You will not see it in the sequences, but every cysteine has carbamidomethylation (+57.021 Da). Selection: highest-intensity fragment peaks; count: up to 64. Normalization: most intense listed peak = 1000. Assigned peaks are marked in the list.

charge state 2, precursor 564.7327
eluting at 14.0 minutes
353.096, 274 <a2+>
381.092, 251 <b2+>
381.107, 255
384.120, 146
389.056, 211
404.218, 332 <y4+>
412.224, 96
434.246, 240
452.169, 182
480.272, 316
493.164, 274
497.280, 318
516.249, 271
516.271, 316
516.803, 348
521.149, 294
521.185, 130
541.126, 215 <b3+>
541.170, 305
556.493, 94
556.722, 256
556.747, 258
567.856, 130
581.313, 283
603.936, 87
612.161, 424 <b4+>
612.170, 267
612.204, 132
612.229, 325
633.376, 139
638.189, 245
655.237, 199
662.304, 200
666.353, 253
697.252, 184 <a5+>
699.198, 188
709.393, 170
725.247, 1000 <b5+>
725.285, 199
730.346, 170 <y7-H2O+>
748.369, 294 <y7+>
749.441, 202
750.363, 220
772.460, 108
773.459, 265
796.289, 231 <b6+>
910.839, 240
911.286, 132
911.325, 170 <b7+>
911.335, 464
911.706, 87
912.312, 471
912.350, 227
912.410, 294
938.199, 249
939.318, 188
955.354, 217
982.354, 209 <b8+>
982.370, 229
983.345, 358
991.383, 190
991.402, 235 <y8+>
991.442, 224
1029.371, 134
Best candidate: HY[Phospho]CAIADAK
How sure: 0.99
Other contenders: none found
Modifications: phosphorylation on Y2
Mass error: +3.3 ppm
Share of listed intensity explained: 26%
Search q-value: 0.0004
Protein match: 1-phosphatidylinositol 4,5-bisphosphate phosphodiesterase gamma-2 (PLCG2, P16885)
Organism: Homo sapiens
Neutral mass: 1127.451 Da
Residues the ladder does not order: none

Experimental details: The sample comes from Homo sapiens. Enzyme: trypsin.